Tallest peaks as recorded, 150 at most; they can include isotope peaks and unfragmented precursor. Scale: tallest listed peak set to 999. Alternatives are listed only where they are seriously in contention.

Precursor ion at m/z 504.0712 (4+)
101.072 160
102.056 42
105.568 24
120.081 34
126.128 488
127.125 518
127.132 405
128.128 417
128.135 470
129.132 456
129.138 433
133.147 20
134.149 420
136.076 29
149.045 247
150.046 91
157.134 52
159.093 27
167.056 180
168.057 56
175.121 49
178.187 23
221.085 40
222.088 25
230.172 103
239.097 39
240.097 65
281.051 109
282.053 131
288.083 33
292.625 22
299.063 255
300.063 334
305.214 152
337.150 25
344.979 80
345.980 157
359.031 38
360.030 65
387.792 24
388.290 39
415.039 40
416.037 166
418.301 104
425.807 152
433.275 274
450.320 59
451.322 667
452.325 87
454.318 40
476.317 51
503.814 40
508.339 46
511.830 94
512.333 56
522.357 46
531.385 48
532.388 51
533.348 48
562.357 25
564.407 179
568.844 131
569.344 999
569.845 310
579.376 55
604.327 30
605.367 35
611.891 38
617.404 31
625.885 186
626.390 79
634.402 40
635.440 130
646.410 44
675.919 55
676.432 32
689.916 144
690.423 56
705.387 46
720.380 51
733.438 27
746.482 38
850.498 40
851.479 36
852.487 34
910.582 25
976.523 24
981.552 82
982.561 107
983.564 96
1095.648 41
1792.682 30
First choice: [+304.2071]-LK[+304.2071]GDDLQAIK[+304.2071], 99%
PTMs: a TMTpro tag on the N-terminus, a TMTpro tag on K2 and a TMTpro tag on K10
Elemental formula: C72[13C]21H160N16[15N]6O25
Mass error: +5.2 ppm
Bonds covered: 9 of 9
Protein: Heterogeneous nuclear ribonucleoproteins C1/C2 (Hnrnpc, Q9Z204)
Position in protein: 189-198
Protein's organism: Mus musculus
Order not fixed by the main ion series: none
Marked peaks: immonium Q (101.072), reporter (126.128), reporter (127.125), reporter (127.132), reporter (128.128), reporter (128.135), reporter (129.132), reporter (129.138), reporter (133.147), reporter (134.149), int GDD (288.083), tag ion (305.214), b1 (418.301), b2^2 (425.807), y1 (451.322), y1 isotope (452.325), b3^2 (454.318), b4^2 (511.830), b4^2 isotope (512.333), y2 (564.407), b5^2 (569.344), b5^2 isotope (569.845), b6^2 (625.885), b6^2 isotope (626.390), y3 (635.440), b7^2 (689.916), b7^2 isotope (690.423), y4-NH3 (746.482)

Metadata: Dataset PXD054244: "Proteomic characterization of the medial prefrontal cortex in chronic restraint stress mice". Source species: Mus musculus. The sample was digested using trypsin. The experiment used Orbitrap Fusion Lumos as its mass spectrometer.